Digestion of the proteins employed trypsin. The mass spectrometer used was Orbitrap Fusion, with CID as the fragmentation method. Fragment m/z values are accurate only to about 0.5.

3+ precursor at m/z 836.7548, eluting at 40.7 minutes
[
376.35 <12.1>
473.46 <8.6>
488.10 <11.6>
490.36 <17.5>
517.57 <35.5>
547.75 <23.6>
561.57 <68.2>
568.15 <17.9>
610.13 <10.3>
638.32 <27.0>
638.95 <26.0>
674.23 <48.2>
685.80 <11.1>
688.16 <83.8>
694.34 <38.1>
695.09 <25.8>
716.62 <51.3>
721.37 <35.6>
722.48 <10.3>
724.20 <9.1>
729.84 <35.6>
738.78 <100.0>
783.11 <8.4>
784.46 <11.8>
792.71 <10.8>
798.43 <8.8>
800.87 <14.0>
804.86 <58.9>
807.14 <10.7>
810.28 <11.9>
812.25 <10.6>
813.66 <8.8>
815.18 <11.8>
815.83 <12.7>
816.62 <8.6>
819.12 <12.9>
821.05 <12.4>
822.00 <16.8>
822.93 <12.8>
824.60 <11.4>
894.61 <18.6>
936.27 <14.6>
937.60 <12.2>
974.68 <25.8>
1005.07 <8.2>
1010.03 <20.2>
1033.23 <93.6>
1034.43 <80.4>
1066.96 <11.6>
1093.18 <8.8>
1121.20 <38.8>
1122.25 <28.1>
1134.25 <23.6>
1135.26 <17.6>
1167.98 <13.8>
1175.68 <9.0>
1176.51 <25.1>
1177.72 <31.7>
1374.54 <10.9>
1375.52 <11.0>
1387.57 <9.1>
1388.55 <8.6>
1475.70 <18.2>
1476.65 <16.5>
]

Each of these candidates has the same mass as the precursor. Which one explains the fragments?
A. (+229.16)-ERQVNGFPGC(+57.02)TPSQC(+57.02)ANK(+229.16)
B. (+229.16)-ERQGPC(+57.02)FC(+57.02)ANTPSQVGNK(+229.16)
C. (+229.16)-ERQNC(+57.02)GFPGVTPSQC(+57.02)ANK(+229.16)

Option C, (+229.16)-ERQNC(+57.02)GFPGVTPSQC(+57.02)ANK(+229.16). Matched b and y ions stand at 18 for A, 6 for B and 23 for C.

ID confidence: 99%
Identified fragments: y1 (376.35); y2 (490.36); y7(2+) (517.57); y3 or b7(2+) (561.57); b9(2+) (638.32); b10(2+) (688.16); y11(2+) (694.34); y4 (721.37); y4+i (722.48); b11(2+) (738.78); b14(2+) (894.61); y6 (936.27); b15(2+) or b6 (974.68); b16(2+) (1010.03); y7 (1033.23); b10 (1374.54); b10+i (1375.52); y11 (1387.57); y11+i (1388.55); b11 (1475.70); b11+i (1476.65)